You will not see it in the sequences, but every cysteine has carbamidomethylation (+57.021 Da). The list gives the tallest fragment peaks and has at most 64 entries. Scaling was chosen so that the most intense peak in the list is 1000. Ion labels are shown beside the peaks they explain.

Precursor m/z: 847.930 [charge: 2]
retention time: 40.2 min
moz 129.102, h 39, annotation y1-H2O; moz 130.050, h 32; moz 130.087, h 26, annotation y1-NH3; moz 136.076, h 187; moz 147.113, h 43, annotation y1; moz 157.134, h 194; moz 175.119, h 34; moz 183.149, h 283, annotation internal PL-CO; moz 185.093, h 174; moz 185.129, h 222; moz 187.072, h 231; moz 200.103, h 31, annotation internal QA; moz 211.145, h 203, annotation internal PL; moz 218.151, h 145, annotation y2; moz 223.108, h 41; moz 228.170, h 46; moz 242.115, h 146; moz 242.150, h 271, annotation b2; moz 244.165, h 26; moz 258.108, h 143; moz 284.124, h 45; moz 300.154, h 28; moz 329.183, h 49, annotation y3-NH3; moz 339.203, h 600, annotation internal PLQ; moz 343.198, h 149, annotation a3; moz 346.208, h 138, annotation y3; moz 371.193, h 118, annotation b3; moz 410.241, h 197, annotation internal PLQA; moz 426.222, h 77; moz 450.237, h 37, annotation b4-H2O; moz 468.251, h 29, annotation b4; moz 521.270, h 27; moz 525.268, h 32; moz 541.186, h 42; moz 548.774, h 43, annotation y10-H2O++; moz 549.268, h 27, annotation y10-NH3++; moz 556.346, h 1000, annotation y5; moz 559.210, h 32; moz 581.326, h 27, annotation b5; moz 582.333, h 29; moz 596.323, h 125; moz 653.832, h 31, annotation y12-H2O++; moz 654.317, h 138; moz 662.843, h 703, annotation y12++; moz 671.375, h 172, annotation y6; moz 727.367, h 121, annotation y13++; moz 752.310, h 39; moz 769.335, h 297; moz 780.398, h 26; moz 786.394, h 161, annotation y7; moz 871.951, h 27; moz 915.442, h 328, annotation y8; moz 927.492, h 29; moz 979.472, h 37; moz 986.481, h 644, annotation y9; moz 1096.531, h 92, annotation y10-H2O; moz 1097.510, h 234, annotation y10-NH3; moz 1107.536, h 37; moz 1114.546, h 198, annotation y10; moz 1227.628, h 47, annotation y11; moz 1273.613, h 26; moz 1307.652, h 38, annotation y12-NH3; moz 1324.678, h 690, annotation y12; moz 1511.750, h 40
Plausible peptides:
1. K(+42.01)AEPLQAEDDPLQAK, 60%
2. (+42.01)-KAEPLQAEDDPLQAK, 35%
The doubt is over which residue is modified.
Source protein: Defensin-6 (DEFA6, Q01524) | Species: Homo sapiens

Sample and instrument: The analysed material came from Homo sapiens. Frag. method: HCD.